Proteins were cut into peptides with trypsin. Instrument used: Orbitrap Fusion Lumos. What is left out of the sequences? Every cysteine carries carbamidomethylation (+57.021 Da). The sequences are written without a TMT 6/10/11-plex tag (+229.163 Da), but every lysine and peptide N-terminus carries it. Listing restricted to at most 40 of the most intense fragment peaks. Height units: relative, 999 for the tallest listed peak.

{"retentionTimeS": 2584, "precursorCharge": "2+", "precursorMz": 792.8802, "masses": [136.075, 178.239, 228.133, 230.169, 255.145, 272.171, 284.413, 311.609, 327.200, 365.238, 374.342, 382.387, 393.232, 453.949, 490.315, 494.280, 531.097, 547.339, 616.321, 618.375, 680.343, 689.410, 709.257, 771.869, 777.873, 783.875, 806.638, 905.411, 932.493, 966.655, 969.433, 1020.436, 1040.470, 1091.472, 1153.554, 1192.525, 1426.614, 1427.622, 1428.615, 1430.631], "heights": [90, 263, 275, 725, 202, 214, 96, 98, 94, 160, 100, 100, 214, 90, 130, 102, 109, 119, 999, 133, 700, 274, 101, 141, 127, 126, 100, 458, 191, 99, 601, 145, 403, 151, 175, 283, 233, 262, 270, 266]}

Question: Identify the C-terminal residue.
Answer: It is arginine (R).

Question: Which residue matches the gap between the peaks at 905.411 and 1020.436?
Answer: Subtraction gives 115.025, which matches the residue mass of aspartate (D) (115.027).

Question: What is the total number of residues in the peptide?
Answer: The peptide is 12 residues long.

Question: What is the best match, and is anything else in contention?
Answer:
1. YTADSSDALCPR: 0.99

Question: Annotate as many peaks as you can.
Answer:
- 136.075: imm. Y
- 230.169: cleaved tag
- 255.145: y2-NH3
- 272.171: y2
- 365.238: a1
- 393.232: b1
- 494.280: b2
- 616.321: y5
- 680.343: b4
- 783.875: prec-H2O++
- 905.411: y8
- 969.433: b7
- 1020.436: y9
- 1040.470: b8
- 1091.472: y10
- 1153.554: b9
- 1192.525: y11

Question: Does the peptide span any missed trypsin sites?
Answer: Zero missed sites.

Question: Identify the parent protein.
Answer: isoleucine--tRNA ligase (IARS2, A0ABI7W322), residues 1020 to 1031.

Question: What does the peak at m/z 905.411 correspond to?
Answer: The ion at m/z 905.411 is y8, corresponding to the last 8 residues (SSDALCPR), charge 1+.